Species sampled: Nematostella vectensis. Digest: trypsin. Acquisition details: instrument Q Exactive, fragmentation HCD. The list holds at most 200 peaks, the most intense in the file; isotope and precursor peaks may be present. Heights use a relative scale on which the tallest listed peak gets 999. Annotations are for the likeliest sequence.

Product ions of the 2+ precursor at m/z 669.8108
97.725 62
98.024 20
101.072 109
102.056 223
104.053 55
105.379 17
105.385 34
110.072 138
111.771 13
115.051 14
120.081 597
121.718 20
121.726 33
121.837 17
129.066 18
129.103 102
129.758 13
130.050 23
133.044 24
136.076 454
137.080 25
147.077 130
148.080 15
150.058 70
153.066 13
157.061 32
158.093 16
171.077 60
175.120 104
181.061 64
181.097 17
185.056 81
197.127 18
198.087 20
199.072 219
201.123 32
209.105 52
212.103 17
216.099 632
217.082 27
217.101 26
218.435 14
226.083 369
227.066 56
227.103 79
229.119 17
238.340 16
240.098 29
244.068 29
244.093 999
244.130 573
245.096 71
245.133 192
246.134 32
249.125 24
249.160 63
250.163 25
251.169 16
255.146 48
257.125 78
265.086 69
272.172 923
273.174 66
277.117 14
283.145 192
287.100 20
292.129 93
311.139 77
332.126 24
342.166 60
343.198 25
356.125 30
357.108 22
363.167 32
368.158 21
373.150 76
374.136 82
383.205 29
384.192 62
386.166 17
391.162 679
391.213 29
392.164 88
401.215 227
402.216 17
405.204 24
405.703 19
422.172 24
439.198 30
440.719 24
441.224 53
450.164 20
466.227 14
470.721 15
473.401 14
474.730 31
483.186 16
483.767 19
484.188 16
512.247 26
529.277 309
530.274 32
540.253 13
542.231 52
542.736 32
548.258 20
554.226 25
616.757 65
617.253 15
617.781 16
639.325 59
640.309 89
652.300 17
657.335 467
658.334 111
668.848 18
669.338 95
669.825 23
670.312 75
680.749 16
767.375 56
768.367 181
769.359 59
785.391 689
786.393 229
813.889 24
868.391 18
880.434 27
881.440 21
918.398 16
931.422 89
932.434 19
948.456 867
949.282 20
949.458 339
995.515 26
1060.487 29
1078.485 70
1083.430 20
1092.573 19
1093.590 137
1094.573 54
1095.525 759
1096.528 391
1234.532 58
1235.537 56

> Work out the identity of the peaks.
mz,ion
175.120,y1
272.172,y2
401.215,y3
529.277,y4
657.335,y5
785.391,y6
948.456,y7
474.730,y7^2
1095.525,y8
244.093,b2
391.162,b3
554.226,b4
158.093,y1-NH3
255.146,y2-NH3
383.205,y3-H2O
384.192,y3-NH3
512.247,y4-NH3
639.325,y5-H2O
640.309,y5-NH3
767.375,y6-H2O
768.367,y6-NH3
931.422,y7-NH3
226.083,b2-H2O
227.066,b2-NH3
373.150,b3-H2O
374.136,b3-NH3
216.099,a2
363.167,a3
227.103,int. EP
249.125,int. EF-CO
257.125,int. QQ
277.117,int. EF
283.145,int. FY-CO
292.129,int. YQ
311.139,int. FY
368.158,int. QQE-H2O
386.166,int. QQE
439.198,int. FYQ
101.072,imm. Q
102.056,imm. E
120.081,imm. F
136.076,imm. Y
137.080,imm. Y iso1
217.101,a2 iso1
245.096,b2 iso1
273.174,y2 iso1
392.164,b3 iso1
402.216,y3 iso1
658.334,y5 iso1
786.393,y6 iso1
949.458,y7 iso1
1096.528,y8 iso1

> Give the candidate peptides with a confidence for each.
NEFYQQQEPR
Reliability: confident, 99%
Competing matches: n/a

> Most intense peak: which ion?
The ion b2 accounts for m/z 244.093: the first 2 residues (NE), charge 1+.

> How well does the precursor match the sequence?
Error +5.2 ppm vs. calculated m/z 669.8073.

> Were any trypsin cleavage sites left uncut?
Missed sites: 0.

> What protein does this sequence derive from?
RRM domain-containing protein (NEMVEDRAFT_v1g246171, A7SMA7), residues 50 to 59 (other genes whose proteins hold it: 1).